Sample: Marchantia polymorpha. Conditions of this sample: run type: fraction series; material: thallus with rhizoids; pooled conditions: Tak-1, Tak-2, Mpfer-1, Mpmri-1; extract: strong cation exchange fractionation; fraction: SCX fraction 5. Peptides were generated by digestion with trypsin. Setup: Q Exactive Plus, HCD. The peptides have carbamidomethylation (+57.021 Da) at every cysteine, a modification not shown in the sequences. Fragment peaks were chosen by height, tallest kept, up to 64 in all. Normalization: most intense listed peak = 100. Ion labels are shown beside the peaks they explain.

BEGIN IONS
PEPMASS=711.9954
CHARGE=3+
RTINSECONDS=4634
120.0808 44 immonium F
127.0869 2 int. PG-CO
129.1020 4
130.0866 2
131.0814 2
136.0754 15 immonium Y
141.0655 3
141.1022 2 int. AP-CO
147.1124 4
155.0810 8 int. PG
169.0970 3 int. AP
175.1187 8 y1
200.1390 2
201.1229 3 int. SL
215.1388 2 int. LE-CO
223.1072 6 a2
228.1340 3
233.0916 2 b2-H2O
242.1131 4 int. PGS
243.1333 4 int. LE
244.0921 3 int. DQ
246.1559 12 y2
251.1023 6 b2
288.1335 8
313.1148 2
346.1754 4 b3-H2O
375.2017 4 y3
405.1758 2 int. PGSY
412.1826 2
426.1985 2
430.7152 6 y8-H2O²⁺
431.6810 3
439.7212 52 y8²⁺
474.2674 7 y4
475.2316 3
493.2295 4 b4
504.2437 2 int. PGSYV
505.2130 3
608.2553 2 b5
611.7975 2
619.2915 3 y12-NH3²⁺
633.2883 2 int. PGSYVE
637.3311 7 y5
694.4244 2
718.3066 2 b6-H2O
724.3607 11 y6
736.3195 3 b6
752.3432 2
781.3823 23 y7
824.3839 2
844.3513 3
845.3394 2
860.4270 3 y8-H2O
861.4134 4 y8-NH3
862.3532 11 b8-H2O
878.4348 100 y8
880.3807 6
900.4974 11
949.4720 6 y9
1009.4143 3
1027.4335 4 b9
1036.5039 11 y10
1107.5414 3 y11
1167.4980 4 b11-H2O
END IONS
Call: YSLEDQGSFASAPGSYVEAR
Match probability: 99%
Modified residues: none
Share of listed intensity explained: 84%
Cleavages seen: 15 of 19
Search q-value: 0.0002